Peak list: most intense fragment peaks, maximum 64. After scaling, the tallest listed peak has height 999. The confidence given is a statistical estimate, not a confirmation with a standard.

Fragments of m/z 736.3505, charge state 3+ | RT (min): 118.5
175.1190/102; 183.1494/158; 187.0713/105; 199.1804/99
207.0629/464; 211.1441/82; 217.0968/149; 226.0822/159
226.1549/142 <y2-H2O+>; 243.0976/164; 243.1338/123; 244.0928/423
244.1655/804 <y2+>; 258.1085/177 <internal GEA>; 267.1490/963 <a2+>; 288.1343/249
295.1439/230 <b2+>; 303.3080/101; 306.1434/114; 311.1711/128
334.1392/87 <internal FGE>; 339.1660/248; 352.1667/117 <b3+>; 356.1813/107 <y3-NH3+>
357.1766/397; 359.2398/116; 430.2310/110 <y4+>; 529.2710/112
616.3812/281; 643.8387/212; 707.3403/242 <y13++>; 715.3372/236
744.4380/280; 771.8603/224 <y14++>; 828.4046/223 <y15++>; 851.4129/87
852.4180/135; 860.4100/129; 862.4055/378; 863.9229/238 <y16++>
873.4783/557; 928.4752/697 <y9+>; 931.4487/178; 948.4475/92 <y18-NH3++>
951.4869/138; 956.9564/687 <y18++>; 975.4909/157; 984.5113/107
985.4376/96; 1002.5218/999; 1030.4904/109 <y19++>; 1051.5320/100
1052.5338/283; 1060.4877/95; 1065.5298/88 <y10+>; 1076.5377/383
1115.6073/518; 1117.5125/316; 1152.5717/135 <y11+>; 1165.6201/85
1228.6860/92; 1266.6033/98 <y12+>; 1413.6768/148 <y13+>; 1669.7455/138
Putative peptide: FFGEALEFNSHPSNSIGEPK
Reliability: secure
Mass error: -1.6 ppm
Intensity explained: 38%
Backbone bonds with an ion: 13 of 19
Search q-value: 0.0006

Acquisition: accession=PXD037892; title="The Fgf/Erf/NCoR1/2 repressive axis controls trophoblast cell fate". The biological material was derived from Mus musculus. The study asks how Fgf/Erk signalling inhibition in mouse trophoblast stem cells turns the repressor Erf into a partner of the NCoR1/2 co-repressor complex to drive differentiation. Flag-tagged Erf or Tbl1x was pulled down from nuclear extracts of PD0325901-treated cells and interactors were identified by mass spectrometry. These two runs are Tbl1x-3xFlag pull-downs after PD treatment. Anti-FLAG M2 co-immunoprecipitation from nuclear extracts of Tbl1x-3xFlag trophoblast stem cells; on-bead trypsin/LysC digestion; nano RSLC coupled to Orbitrap Fusion Lumos or Q Exactive HF. Conditions of this sample: strain: TSGFP trophoblast stem cell line; material: trophoblast stem cells; genotype: Tbl1x-3xFlag overexpression; treatment: PD0325901; dose: 3 µM; extract: anti-FLAG co-immunoprecipitation of nuclear extract, on-bead digest; method: Q Exactive HF. Cleavage enzyme: trypsin. Fragmentation used: HCD.